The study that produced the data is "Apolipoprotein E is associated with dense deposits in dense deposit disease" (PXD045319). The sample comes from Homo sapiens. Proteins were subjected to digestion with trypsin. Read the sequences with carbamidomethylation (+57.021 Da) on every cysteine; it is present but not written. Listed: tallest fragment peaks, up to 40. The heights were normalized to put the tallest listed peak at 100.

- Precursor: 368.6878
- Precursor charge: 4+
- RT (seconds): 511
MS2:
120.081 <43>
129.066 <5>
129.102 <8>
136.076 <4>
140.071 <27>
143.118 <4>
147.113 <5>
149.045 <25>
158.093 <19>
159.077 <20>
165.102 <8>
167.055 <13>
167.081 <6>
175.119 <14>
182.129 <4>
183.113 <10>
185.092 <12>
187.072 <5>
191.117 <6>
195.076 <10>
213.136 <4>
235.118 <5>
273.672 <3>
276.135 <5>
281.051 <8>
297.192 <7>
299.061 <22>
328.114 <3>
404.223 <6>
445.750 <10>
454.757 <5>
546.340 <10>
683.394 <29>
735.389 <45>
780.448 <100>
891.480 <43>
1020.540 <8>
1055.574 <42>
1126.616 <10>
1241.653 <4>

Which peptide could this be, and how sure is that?
ETDAFQPHK[Methyl]QTR (probable, 90%)

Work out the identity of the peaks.
y1 175.119
y3 404.223
y4 546.340
y4^2+ 273.672
y5 683.394
y6 780.448
y7^2+ 454.757
y8 1055.574
y9 1126.616
y10 1241.653
y1-NH3 158.093
y7-NH3 891.480
y7-H2O^2+ 445.750
b3-H2O 328.114
internal-DA-CO 159.077
internal-DA 187.072
internal-PH 235.118
internal-FQ 276.135
F immonium 120.081

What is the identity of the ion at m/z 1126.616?
m/z 1126.616, ion y9, the last 9 residues (AFQPHKQTR), charge 1+.

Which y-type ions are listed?
y1, y3, y4, y5, y6, y7, y8, y9 and y10.

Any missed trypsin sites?
Count: 0.

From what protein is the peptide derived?
Nidogen-1 (NID1, P14543), residues 1183 to 1194.